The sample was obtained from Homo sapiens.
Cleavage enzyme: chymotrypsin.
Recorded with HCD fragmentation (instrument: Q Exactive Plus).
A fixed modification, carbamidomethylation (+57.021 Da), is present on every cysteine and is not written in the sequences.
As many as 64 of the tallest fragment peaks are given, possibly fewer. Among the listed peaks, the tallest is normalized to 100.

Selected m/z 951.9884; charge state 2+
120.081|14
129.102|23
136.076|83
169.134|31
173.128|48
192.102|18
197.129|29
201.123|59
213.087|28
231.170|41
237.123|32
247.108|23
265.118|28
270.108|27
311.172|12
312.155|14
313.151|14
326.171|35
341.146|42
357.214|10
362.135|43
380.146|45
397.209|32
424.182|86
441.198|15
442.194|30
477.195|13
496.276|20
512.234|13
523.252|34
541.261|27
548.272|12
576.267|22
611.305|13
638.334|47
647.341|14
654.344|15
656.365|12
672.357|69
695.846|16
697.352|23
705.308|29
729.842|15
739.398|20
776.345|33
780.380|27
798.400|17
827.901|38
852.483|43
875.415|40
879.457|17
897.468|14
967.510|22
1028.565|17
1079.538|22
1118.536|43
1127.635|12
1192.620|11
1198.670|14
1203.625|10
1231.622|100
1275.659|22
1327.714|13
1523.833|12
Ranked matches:
#1 YTDPVEAVKDIPDGATVL, very strong
Modifications: none | Calculated monoisotopic mass: 1901.9622 Da | Cleavages seen: 10 of 17 | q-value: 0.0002 | From protein: Succinyl-CoA:3-ketoacid coenzyme A transferase 1, mitochondrial (OXCT1, P55809) | Protein's organism: Homo sapiens | Stretches of unproven order: Y1-T2, K9-D10, P12-T16, V17-L18
Ions assigned: Y immonium at 136.076, internal PV-CO at 169.134, internal TV-CO at 173.128, internal PV at 197.129, internal TV at 201.123, internal DP at 213.087, y2 at 231.170, a2 at 237.123, b2-H2O at 247.108, b2 at 265.118, internal PDG at 270.108, internal DPV at 312.155, internal PVE at 326.171, internal PDGA at 341.146, internal KDI at 357.214, b3-H2O at 362.135, b3 at 380.146, internal PVEA at 397.209, internal DPVE at 441.198, internal PDGAT at 442.194, b4 at 477.195, internal PVEAV at 496.276, internal PDGATV at 541.261, a5 at 548.272, b5 at 576.267, y7-H2O at 654.344, y7 at 672.357, b6 at 705.308, b7 at 776.345, b16-H2O²⁺ at 827.901, b8 at 875.415, y10 at 1028.565, b10 at 1118.536, y11 at 1127.635, y12 at 1198.670, a11 at 1203.625, b11 at 1231.622, y13 at 1327.714, y15 at 1523.833